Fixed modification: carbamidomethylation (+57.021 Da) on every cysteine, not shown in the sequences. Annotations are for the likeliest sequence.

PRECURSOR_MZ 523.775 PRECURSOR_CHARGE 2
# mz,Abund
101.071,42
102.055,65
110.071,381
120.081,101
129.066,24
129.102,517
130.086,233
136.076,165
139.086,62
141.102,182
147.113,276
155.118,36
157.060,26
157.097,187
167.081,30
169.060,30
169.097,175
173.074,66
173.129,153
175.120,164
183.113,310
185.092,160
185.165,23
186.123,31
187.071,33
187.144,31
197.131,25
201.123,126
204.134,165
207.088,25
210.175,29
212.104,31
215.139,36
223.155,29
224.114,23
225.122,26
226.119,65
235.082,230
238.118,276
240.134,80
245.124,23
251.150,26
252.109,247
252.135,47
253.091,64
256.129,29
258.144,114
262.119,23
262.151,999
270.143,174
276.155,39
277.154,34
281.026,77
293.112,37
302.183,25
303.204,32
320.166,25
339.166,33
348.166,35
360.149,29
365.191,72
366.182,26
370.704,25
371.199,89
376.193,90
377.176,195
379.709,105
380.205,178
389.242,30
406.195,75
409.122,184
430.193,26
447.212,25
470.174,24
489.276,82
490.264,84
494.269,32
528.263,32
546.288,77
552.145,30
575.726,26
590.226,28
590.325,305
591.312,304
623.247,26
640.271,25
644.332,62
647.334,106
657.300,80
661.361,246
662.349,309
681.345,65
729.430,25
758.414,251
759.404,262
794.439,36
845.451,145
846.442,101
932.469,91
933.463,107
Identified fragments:
mz,ion
175.120,y1
262.151,y2
662.349,y6
759.404,y7
380.205,y7 2+
846.442,y8
933.463,y9
201.123,b2
245.124,y2-NH3
644.332,y6-H2O
371.199,y7-H2O 2+
183.113,b2-H2O
270.143,b3-H2O
173.129,a2
102.055,Imm-E
Suggested sequence: ISSPELSASR
Match confidence: fairly confident
Alternatives: nothing close
Formula: C43H75N13O17; Matched intensity: 29%; Cleavages seen: 6 of 9; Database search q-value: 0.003; Organism: Phaeodactylum tricornutum; Measured neutral mass: 1045.535 Da

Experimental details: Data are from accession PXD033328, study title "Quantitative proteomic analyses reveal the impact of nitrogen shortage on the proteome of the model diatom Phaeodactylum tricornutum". Organism of origin: Phaeodactylum tricornutum. Sample details: strain: Pt1 CCMP2561; material: cells; time: 7 days. Proteins were cut into peptides with trypsin. Fragmentation by HCD; spectra measured on Q Exactive HF.